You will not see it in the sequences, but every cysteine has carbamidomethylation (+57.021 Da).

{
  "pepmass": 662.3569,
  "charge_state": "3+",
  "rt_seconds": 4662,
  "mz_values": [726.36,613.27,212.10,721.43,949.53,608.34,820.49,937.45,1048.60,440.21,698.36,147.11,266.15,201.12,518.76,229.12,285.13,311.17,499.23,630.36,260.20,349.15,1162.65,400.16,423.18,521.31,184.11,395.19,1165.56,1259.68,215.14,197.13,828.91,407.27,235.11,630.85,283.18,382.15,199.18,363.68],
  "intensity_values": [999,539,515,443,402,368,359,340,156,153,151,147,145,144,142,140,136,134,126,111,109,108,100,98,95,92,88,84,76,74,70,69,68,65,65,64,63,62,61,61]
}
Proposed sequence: HFDVNLPNVEVISNFLK (0.99)
Mods: none | Chemical formula: C92H141N23O26 | Monoisotopic mass: 1984.0418 Da | Matched intensity: 87% | Source protein: 5'-nucleotidase (PSYICH_LOCUS6425, A0A9P0CVD0) | Protein positions: 201-217 | Species: Psylliodes chrysocephalus | Precursor neutral mass: 1984.049 Da | Residues whose order the peaks leave open: H1-F2
Peak annotations:
147.11 → y1+
260.20 → y2+
407.27 → y3+
521.31 → y4+
608.34 → y5+
721.43 → y6+
820.49 → y7+
949.53 → y8+
1048.60 → y9+
1162.65 → y10+
285.13 → b2+
400.16 → b3+
499.23 → b4+
613.27 → b5+
726.36 → b6+
363.68 → b6++
937.45 → b8+
518.76 → b9++
1165.56 → b10+
382.15 → b3-H2O+
698.36 → a6+
184.11 → int PN-CO
201.12 → int IS
212.10 → int PN
229.12 → int VE
311.17 → int PNV
349.15 → int SNF
440.21 → int PNVE

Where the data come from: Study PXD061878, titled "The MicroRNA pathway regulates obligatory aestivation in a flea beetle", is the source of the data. Organism: Psylliodes chrysocephalus. Experimental condition: material: whole body, adult females (pool of 4). Protease: trypsin. Run on Q Exactive, fragmented with HCD.